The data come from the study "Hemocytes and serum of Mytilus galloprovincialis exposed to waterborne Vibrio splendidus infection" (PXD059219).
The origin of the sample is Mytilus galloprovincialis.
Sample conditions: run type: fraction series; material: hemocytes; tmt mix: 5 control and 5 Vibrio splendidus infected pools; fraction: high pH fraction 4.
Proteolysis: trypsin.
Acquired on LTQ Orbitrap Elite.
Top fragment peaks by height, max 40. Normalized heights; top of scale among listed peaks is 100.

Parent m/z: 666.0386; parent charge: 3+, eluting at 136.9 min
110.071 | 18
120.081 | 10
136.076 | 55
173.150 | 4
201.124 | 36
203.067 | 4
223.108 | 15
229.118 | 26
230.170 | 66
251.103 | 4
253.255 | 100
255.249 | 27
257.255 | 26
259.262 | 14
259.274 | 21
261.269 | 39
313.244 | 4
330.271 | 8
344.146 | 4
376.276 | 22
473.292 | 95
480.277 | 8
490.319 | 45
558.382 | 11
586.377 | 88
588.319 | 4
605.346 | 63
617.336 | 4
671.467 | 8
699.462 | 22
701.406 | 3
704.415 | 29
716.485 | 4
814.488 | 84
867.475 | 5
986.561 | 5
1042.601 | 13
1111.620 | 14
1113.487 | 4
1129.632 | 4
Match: K[TMT6plex]DLLDLDSYVDNK[TMT6plex] (98%)
Mods: a TMT 6/10/11-plex tag on K1 and a TMT 6/10/11-plex tag on K13
Error: +0.5 ppm
Explained intensity: 71%
Precursor neutral mass: 1995.094 Da
Residues whose order the peaks leave open: K1-D2, L6-D7
Fragment assignments:
mz,ion
473.292,b2
586.377,b3
814.488,b5
230.170,tag ion
605.346,y3
136.076,Y immonium
490.319,y2
201.124,internal-DL-CO
704.415,y4
229.118,internal-DL
376.276,y1
699.462,b4
223.108,internal-SY-CO
1111.620,b8-H2O
1042.601,b7
558.382,a3
671.467,a4
330.271,a1
867.475,y5
1129.632,b8
203.067,internal-DS
344.146,internal-DLD
588.319,y3-NH3
251.103,internal-SY